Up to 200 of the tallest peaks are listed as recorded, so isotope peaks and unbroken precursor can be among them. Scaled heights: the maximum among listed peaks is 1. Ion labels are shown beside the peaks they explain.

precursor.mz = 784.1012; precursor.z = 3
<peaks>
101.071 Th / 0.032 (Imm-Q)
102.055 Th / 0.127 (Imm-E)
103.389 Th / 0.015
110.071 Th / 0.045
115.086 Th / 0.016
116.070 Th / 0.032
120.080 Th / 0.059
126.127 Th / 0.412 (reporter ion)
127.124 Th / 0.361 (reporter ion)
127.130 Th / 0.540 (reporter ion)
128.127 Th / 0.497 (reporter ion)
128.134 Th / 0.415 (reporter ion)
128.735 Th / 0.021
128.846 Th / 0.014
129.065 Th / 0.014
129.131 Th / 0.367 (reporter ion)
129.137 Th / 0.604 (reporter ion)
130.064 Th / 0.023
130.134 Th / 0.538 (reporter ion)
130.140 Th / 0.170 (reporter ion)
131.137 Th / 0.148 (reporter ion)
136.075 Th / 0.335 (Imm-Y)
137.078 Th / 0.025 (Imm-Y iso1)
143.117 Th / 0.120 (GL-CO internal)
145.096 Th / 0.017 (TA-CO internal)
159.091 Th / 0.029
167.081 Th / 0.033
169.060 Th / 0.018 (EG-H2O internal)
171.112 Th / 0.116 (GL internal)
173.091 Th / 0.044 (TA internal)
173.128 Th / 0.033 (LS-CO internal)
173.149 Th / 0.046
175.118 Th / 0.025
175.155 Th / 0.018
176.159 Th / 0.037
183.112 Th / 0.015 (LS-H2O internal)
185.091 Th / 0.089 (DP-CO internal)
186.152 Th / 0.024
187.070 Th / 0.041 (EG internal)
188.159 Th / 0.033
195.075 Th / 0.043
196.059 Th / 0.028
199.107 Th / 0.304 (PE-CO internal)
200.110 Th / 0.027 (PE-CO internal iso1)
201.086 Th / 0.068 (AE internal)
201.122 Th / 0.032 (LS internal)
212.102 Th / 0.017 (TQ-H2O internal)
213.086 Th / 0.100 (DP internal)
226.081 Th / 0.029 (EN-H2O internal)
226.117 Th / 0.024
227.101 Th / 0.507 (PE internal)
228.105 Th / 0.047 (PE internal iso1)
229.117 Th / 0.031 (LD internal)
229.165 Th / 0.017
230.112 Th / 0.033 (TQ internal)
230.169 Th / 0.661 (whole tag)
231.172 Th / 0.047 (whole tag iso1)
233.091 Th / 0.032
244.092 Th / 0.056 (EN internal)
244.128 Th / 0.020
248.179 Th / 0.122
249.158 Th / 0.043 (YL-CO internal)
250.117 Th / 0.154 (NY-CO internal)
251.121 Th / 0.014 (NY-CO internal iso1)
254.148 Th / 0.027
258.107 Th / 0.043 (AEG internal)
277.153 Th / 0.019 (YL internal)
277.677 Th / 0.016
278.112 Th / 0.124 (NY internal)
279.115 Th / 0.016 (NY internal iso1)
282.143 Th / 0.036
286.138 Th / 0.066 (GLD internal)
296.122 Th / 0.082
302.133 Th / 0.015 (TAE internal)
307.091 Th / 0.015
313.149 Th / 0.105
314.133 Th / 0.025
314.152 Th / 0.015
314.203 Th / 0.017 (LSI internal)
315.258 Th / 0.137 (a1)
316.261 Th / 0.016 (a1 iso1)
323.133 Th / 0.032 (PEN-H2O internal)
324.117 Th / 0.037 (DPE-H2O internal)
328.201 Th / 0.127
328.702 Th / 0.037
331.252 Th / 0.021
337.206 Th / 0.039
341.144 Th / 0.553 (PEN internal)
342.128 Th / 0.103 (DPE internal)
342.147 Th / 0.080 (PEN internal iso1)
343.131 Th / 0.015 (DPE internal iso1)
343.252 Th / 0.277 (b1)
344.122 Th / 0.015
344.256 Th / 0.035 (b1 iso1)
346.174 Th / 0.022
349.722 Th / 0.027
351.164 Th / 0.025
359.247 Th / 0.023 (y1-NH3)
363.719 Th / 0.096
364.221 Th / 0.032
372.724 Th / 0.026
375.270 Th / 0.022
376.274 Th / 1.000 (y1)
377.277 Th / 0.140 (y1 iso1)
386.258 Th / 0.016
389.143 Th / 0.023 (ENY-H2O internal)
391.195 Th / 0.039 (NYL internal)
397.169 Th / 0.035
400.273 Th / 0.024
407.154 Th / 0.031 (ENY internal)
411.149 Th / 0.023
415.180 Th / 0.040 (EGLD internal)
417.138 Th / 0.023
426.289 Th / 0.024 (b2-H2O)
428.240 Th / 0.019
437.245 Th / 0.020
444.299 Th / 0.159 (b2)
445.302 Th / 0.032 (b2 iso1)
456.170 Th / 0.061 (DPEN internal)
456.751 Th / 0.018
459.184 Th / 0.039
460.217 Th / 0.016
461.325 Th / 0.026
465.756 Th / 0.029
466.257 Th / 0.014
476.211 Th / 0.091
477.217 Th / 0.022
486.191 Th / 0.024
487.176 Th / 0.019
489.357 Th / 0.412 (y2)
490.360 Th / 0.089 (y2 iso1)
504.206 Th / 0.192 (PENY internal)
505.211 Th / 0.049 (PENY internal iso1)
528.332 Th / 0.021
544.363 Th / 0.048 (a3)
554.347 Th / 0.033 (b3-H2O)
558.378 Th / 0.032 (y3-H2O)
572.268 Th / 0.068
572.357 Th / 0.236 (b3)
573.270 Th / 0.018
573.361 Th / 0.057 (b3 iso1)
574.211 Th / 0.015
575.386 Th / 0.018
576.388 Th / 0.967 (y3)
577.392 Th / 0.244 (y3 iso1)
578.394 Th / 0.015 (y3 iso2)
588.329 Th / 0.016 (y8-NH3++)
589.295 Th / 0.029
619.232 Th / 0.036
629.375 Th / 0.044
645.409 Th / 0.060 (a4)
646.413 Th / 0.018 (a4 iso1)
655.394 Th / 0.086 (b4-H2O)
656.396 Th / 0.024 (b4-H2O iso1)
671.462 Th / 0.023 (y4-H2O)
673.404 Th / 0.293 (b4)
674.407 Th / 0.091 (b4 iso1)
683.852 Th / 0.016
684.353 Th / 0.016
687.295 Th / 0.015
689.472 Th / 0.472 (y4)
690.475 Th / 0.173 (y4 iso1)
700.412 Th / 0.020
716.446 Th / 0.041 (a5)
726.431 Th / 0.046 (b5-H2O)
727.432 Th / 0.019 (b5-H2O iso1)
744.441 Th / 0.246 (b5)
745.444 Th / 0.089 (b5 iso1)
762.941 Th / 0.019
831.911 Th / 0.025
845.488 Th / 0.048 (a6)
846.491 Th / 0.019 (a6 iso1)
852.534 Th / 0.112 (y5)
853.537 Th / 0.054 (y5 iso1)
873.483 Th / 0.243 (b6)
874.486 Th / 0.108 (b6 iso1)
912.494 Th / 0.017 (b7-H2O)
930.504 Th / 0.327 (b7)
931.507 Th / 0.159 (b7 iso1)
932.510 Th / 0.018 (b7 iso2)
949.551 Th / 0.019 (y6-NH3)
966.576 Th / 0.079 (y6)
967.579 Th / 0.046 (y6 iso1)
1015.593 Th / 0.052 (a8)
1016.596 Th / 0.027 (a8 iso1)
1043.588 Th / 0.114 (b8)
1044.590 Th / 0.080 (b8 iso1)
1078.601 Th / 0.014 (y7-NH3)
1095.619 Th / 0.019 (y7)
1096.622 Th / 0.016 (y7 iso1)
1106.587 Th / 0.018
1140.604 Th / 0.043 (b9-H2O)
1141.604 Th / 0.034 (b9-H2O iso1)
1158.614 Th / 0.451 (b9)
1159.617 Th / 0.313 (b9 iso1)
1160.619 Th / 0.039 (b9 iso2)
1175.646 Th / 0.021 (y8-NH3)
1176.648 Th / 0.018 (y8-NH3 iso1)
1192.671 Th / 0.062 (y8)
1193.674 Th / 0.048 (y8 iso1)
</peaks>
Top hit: (tmt)-ITQTAEGLDPENYLSIK(tmt)
Reliability: secure
Modified residues: a TMT 6/10/11-plex tag on the N-terminus and a TMT 6/10/11-plex tag on K17
Theoretical neutral mass: 2349.2833 Da
Mass error: -0.7 ppm
Backbone bonds with an ion: 16 of 16
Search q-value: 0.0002
Order not fixed by the main ion series: none

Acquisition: The sample originates from Mus musculus. The digest was prepared with trypsin. The mass spectrometer used was Q Exactive, with HCD as the fragmentation method.